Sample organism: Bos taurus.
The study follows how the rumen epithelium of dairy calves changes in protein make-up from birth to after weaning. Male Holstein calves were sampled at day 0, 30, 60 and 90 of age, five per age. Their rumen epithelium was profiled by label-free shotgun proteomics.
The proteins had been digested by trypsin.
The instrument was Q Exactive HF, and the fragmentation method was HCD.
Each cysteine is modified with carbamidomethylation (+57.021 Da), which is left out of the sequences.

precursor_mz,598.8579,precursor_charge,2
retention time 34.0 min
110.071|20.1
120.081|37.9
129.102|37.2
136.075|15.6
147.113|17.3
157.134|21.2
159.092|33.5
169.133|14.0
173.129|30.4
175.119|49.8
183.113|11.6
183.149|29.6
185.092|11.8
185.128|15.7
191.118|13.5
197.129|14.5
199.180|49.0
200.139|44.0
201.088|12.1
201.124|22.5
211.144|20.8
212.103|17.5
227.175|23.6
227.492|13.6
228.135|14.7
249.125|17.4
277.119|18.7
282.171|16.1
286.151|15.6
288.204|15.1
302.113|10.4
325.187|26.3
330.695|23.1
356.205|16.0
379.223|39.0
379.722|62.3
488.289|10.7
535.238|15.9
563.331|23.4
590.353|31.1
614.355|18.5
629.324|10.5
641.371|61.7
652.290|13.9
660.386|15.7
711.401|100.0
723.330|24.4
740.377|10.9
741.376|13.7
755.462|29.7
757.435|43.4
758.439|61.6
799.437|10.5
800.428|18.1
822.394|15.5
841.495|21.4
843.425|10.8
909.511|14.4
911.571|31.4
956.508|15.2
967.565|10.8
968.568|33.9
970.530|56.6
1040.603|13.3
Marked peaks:
mz,ion
175.12,y1 +R
288.20,y2 +L
911.57,y8
1040.60,y9 +E
286.15,b2 +RE
909.51,b8
590.35,p-NH3²⁺
What it could be:
* REPLSLVNLR [leaning, 70%]
* IIESLPQIQR [doubtful, 5%]
* other [doubtful, 25%]
The evidence is split between these peptides.